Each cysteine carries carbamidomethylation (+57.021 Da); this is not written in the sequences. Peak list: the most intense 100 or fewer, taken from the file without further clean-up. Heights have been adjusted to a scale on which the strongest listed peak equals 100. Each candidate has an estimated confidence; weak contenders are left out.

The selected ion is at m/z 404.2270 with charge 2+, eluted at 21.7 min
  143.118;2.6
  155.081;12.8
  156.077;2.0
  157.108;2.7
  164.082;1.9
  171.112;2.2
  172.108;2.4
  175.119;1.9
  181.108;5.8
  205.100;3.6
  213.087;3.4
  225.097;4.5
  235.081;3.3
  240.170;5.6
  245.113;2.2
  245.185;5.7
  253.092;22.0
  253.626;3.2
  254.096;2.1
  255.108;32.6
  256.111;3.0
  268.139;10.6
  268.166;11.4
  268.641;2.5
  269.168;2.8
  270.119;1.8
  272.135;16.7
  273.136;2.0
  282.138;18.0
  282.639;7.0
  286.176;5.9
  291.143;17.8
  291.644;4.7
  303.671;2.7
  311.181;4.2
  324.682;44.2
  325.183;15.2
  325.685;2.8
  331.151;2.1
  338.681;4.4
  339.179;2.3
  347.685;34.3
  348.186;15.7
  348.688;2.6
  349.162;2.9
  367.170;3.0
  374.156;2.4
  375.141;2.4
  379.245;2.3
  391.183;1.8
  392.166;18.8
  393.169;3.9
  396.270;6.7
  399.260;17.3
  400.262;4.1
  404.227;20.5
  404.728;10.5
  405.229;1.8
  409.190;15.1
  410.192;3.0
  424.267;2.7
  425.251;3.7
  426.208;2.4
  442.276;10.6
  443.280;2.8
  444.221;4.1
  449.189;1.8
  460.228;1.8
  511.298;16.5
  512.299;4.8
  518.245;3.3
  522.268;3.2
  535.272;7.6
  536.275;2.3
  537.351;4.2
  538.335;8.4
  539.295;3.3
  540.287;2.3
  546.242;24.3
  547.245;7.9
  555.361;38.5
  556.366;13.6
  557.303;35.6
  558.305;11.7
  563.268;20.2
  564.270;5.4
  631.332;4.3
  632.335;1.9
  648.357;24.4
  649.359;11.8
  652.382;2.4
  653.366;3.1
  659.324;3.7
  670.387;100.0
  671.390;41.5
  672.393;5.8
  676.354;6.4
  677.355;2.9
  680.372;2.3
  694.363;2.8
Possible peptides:
1. HDRPGLL - 0.99
Mods: none | Chemical formula: C35H58N12O10 | Calculated mass: 806.4399 Da | Mass error: -0.5 ppm | Protein: Peptidyl-prolyl cis-trans isomerase (MMYC01_203505, A0A175W703) | Organism: Madurella mycetomatis | Observed mass: 806.439 Da | Peptide ends: one end was not made by the enzyme | Stretches of unproven order: none
Peak identities: 670.39 = y6, 671.39 = y6 isotope, 555.36 = y5, 648.36 = a6, 546.24 = b5-NH3, 253.09 = b2, 404.23 = parent^2, 563.27 = b5, 392.17 = b3-NH3, 282.14 = b5^2, 399.26 = y4, 272.14 = internal DR, 409.19 = b3, 556.37 = y5 isotope, 155.08 = internal PG, 649.36 = a6 isotope, 268.17 = internal PGL, 404.73 = parent^2 isotope, 538.34 = y5-NH3, 547.25 = b5-NH3 isotope, 535.27 = a5, 282.64 = b5^2 isotope, 676.35 = b6, 672.39 = y6 2nd isotope, 245.19 = y2, 564.27 = b5 isotope, 225.10 = a2, 338.68 = b6^2, 311.18 = internal RPG, 400.26 = y4 isotope, 393.17 = b3-NH3 isotope, 659.32 = b6-NH3, 235.08 = b2-H2O, 253.63 = b4^2, 653.37 = y6-NH3, 410.19 = b3 isotope, 677.36 = b6 isotope, 269.17 = internal PGL isotope, 424.27 = internal RPGL, 143.12 = internal GL-CO, 426.21 = internal DRPG, 652.38 = y6-H2O, 536.28 = a5 isotope, 339.18 = b6^2 isotope, 171.11 = internal GL, 245.11 = b4-NH3^2, 254.10 = b2 isotope, 273.14 = internal DR isotope, 391.18 = b3-H2O, 405.23 = parent^2 2nd isotope

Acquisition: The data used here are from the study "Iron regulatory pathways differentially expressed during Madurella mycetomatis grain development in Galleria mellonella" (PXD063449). Source species: Madurella mycetomatis. Experimental condition: strain: MM55; material: mycelia; treatment: iron limitation; time: 7 days; medium: iron-deplete yeast nitrogen base with glucose and glutamine, pH 6.5; extract: SDS lysate, FASP tryptic digest. Digested with trypsin. Note that the data were acquired on Q Exactive with HCD fragmentation.